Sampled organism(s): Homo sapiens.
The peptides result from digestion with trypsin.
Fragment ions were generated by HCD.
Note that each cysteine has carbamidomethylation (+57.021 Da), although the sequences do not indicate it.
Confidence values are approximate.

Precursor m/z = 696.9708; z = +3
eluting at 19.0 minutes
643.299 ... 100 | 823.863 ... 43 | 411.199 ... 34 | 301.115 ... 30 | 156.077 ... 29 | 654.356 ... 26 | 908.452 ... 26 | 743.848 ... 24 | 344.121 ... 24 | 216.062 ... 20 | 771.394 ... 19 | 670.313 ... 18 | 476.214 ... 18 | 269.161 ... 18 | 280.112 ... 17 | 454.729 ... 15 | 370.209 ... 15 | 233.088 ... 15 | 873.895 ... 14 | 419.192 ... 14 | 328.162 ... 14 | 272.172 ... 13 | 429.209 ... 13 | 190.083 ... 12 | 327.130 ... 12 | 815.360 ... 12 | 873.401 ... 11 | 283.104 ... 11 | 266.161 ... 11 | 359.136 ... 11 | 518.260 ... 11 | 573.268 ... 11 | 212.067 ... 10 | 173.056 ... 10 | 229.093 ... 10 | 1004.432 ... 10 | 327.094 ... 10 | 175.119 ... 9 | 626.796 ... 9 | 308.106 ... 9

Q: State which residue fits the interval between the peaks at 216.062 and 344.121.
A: The match is glutamine (Q): gap 128.059, residue mass 128.059.

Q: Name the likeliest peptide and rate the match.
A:
1. (carb)-N(deam)GQVCFSTQDHKPCNPR - 0.98

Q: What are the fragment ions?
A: 643.299: y5, 823.863: y13^2, 908.452: y7, 743.848: y12^2, 344.121: b3, 216.062: b2, 771.394: y6, 670.313: y11^2, 280.112: internal CF-CO, 454.729: y7^2, 873.895: y14^2 M+1, 272.172: y2, 873.401: y14^2, 266.161: internal HK, 327.094: b3-NH3, 175.119: y1, 626.796: y10^2, 308.106: internal CF